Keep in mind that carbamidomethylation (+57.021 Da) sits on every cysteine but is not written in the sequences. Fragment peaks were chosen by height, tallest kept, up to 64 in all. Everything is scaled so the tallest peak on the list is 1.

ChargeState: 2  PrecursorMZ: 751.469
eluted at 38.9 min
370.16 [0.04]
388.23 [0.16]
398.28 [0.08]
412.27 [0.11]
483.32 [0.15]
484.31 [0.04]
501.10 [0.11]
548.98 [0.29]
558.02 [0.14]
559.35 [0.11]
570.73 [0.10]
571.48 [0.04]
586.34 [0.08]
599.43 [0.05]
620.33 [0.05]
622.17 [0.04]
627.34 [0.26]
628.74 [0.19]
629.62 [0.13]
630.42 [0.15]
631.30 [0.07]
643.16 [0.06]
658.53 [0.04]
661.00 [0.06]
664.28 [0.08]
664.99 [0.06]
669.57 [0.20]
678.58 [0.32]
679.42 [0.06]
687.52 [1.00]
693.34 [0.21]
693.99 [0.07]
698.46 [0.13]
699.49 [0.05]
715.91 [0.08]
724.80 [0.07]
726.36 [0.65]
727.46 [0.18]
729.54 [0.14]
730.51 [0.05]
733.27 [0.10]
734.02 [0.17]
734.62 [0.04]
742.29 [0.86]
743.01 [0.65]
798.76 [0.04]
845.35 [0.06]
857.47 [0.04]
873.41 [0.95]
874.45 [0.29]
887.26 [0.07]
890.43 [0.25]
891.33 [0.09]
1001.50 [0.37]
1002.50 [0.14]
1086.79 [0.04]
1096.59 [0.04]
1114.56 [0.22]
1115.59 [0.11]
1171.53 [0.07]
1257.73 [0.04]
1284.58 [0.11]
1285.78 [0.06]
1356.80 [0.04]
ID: RLQTQVFKLGLAK
Chance of being right: 99%
Intensity explained: 50%; Backbone bonds with an ion: 9 of 12; Measured neutral mass: 1500.923 Da; Residues the ladder does not order: R1-Q3, T4-Q5
Ions assigned: 388.23 y4, 398.28 b3, 483.32 y5-H2O, 558.02 b9++, 586.34 b10++, 599.43 a5, 627.34 b5, 678.58 b12++, 726.36 b6, 727.46 b6 13C, 742.29 precursor-H2O++, 845.35 a7, 857.47 y8-H2O, 873.41 b7, 874.45 b7 13C, 1001.50 b8, 1002.50 b8 13C, 1096.59 b9-H2O, 1114.56 b9, 1115.59 b9 13C, 1171.53 b10, 1284.58 b11, 1285.78 b11 13C

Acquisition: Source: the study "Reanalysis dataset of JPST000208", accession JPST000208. This one is from Homo sapiens. The sample: material: cultured cells; health: colorectal cancer; mixed cell lines: SW480 (non-metastatic) and SW620 (metastatic). Enzyme used for proteolysis: trypsin. The mass spectrometer used for acquisition was LTQ Orbitrap Velos. Fragment m/z values are accurate only to about 0.5.